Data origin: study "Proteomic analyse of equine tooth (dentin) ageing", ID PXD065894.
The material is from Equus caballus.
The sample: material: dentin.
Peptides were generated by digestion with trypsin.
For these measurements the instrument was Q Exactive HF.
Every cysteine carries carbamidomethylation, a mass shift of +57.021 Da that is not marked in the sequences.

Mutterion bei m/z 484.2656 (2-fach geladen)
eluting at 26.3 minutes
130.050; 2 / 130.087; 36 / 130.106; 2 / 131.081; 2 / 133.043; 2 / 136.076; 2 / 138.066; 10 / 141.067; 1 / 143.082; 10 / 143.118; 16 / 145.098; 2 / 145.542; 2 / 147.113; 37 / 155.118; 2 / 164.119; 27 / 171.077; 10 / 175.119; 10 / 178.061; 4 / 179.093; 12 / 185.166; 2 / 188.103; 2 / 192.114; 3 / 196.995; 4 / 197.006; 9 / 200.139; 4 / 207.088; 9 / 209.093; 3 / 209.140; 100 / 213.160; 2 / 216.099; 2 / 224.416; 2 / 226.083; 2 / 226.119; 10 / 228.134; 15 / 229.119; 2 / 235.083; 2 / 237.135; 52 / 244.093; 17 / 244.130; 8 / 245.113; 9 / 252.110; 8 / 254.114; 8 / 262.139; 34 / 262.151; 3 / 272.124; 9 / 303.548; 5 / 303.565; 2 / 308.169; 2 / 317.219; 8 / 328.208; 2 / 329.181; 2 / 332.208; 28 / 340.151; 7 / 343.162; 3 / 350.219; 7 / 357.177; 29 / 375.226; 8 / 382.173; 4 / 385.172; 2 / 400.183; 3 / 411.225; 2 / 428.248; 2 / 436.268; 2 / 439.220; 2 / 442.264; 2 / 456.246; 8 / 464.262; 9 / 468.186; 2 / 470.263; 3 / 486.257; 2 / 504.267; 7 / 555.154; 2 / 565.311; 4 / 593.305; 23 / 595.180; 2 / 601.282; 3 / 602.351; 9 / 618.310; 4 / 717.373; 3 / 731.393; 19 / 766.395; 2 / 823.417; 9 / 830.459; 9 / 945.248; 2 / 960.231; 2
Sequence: HVLNQ[Deamidated]IDK, almost certain, 99%
Modifications: deamidation on Q5 | Molecular formula: C42H70N12O14 | Theoretical neutral mass: 966.5134 Da | Precursor error: +3.3 ppm | Intensity explained: 64% | Bonds covered: 7 of 7 | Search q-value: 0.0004 | Source protein: Alpha-2-HS-glycoprotein (AHSG, A0A5F5Q0V8) | Location: 58-65 | Protein's organism: Equus caballus | Measured neutral mass: 966.517 Da
Peak annotations: y1 +K at 147.113 | y2 +D at 262.139 | y3 +I at 375.226 | y4 +Q[Deamidated] at 504.267 | y5 +N at 618.310 | y6 +L at 731.393 | y7 +V at 830.459 | b2 +HV at 237.135 | b3 +L at 350.219 | b4 +N at 464.262 | b5 +Q[Deamidated] at 593.305 | y1-NH3 at 130.087 | y2-H2O at 244.130 | y2-NH3 at 245.113 | y4-H2O at 486.257 | y5-NH3 at 601.282 | b3-H2O at 332.208 | a2 at 209.140 | a4 at 436.268 | a5 at 565.311 | internal VL-CO at 185.166 | internal LN-CO at 200.139 | internal VL at 213.160 | internal NQ[Deamidated]-CO at 216.099 | internal LN at 228.134 | internal ID at 229.119 | internal NQ[Deamidated] at 244.093 | internal LNQ[Deamidated] at 357.177 | internal VLNQ[Deamidated] at 456.246 | internal LNQ[Deamidated]I at 470.263